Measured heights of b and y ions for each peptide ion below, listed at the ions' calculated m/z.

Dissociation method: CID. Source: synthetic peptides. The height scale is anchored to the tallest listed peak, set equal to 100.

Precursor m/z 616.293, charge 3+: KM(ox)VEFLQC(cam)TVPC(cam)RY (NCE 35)
182.081; 2 = y1 / 298.136; 15 = y4^2 / 338.182; 2 = y2 /
347.671; 2 = y5^2 / 375.206; 1 = b3 / 382.704; 2 = b6^2 /
398.195; 1 = y6^2 / 446.733; 6 = b7^2 / 478.210; 4 = y7^2 /
498.213; 4 = y3 / 504.249; 6 = b4 / 526.749; 10 = b8^2 /
542.239; 4 = y8^2 / 577.273; 9 = b9^2 / 595.266; 100 = y4 /
598.781; 10 = y9^2 / 626.807; 62 = b10^2 / 651.317; 6 = b5 /
675.333; 2 = b11^2 / 694.334; 7 = y5 / 755.349; 4 = b12^2 /
764.401; 6 = b6 / 786.371; 1 = y12^2 / 795.382; 5 = y6 /
833.399; 12 = b13^2 / 859.889; 4 = y13^2 / 892.460; 4 = b7 /
955.412; 3 = y7 / 1252.606; 5 = b10

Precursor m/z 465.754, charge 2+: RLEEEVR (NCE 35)
175.119; 14 = y1 / 270.192; 2 = b2 / 274.187; 100 = y2 /
399.235; 8 = b3 / 403.230; 8 = y3 / 528.278; 13 = b4 /
532.273; 7 = y4 / 657.320; 94 = b5 / 661.315; 3 = y5 /
756.389; 14 = b6 / 774.399; 7 = y6

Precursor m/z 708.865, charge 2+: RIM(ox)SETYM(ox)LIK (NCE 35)
522.728; 100 = b8^2 / 579.270; 67 = b9^2 / 633.302; 33 = b5 /
897.413; 33 = b7 / 1044.449; 100 = b8 / 1157.533; 100 = b9 /
1270.617; 67 = b10

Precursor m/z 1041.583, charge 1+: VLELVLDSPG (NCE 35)
342.202; 1 = b3 / 455.286; 4 = b4 / 488.235; 4 = y5 /
554.355; 16 = b5 / 587.304; 2 = y6 / 667.439; 17 = b6 /
782.466; 19 = b7 / 869.498; 100 = b8 / 966.551; 3 = b9

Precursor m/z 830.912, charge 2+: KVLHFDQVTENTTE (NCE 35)
249.108; 2 = y2 / 341.255; 5 = b3 / 350.156; 3 = y3 /
464.199; 6 = y4 / 478.314; 9 = b4 / 484.272; 3 = b8^2 /
534.795; 3 = b9^2 / 593.241; 4 = y5 / 599.317; 5 = b10^2 /
625.382; 12 = b5 / 656.338; 20 = b11^2 / 660.789; 1 = y11^2 /
694.289; 17 = y6 / 706.862; 37 = b12^2 / 717.331; 7 = y12^2 /
740.409; 25 = b6 / 757.386; 100 = b13^2 / 766.865; 24 = y13^2 /
793.357; 5 = y7 / 868.468; 9 = b7 / 921.416; 7 = y8 /
967.536; 46 = b8 / 1036.443; 4 = y9 / 1068.584; 17 = b9 /
1183.511; 6 = y10 / 1197.626; 31 = b10 / 1311.669; 11 = b11 /
1320.570; 12 = y11 / 1412.717; 4 = b12 / 1433.654; 4 = y12 /
1532.723; 2 = y13

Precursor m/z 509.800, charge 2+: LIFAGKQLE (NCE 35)
148.060; 3 = y1 / 227.175; 22 = b2 / 261.145; 4 = y2 /
374.244; 10 = b3 / 379.732; 2 = b7^2 / 389.203; 3 = y3 /
396.716; 31 = y7^2 / 436.274; 10 = b8^2 / 445.281; 20 = b4 /
453.258; 6 = y8^2 / 502.302; 7 = b5 / 517.298; 2 = y4 /
574.320; 33 = y5 / 630.397; 16 = b6 / 645.357; 22 = y6 /
758.456; 11 = b7 / 792.425; 100 = y7 / 871.540; 27 = b8 /
905.509; 1 = y8

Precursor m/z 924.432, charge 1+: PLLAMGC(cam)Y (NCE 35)
324.228; 27 = b3 / 342.112; 17 = y2 / 395.265; 54 = b4 /
399.133; 14 = y3 / 526.306; 61 = b5 / 530.174; 36 = y4 /
583.327; 44 = b6 / 601.211; 52 = y5 / 714.295; 44 = y6 /
743.358; 100 = b7 / 827.379; 5 = y7

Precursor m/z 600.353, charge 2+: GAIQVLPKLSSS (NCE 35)
193.082; 2 = y2 / 242.150; 7 = b3 / 280.114; 1 = y3 /
370.208; 5 = b4 / 460.800; 2 = b9^2 / 469.277; 27 = b5 /
479.782; 13 = y9^2 / 504.316; 3 = b10^2 / 521.293; 4 = y5 /
536.324; 12 = y10^2 / 547.832; 22 = b11^2 / 571.843; 29 = y11^2 /
582.361; 100 = b6 / 618.346; 95 = y6 / 679.414; 3 = b7 /
731.430; 47 = y7 / 807.509; 2 = b8 / 830.498; 24 = y8 /
920.593; 8 = b9 / 958.557; 6 = y9 / 1007.625; 13 = b10 /
1094.657; 2 = b11

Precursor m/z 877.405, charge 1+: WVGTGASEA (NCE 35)
306.130; 2 = y3 / 377.167; 1 = y4 / 434.188; 9 = y5 /
444.224; 7 = b4 / 501.246; 5 = b5 / 535.236; 15 = y6 /
572.283; 41 = b6 / 592.257; 100 = y7 / 659.315; 13 = b7 /
691.326; 7 = y8 / 788.357; 67 = b8

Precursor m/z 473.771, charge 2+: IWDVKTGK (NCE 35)
300.171; 27 = b2 / 305.182; 5 = y3 / 415.198; 12 = b3 /
417.229; 28 = y7^2 / 433.277; 6 = y4 / 514.266; 4 = b4 /
532.345; 13 = y5 / 647.372; 100 = y6 / 800.430; 1 = b7 /
833.452; 15 = y7

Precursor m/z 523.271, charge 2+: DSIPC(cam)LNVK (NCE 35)
203.066; 1 = b2 / 316.150; 16 = b3 / 317.173; 1 = y5^2 /
360.224; 1 = y3 / 365.699; 41 = y6^2 / 422.241; 11 = y7^2 /
730.392; 100 = y6 / 843.476; 2 = y7 / 899.429; 2 = b8